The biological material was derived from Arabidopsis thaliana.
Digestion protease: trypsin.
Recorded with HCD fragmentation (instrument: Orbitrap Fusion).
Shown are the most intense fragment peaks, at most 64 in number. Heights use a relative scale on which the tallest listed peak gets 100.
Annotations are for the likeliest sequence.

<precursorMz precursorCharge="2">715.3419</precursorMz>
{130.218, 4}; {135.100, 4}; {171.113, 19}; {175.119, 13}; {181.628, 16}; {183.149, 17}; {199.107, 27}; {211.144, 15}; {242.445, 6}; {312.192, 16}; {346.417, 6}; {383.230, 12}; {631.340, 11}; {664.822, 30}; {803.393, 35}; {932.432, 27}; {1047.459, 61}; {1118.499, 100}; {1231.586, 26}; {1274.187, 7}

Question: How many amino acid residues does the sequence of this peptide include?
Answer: Residues: 13.

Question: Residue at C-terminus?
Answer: Arginine, i.e. R.

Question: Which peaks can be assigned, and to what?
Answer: 175.119 y1 +R, 631.340 y5, 803.393 y7 +GD, 932.432 y8 +E, 1047.459 y9 +D, 1118.499 y10 +A, 1231.586 y11 +I, 664.822 y12^2+ +P, 199.107 b2 +TP, 312.192 b3 +I, 383.230 b4 +A, 171.113 a2, 183.149 int. PI-CO, 211.144 int. PI

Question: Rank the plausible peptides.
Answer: TPIADEGDEVVER (confident, 99%)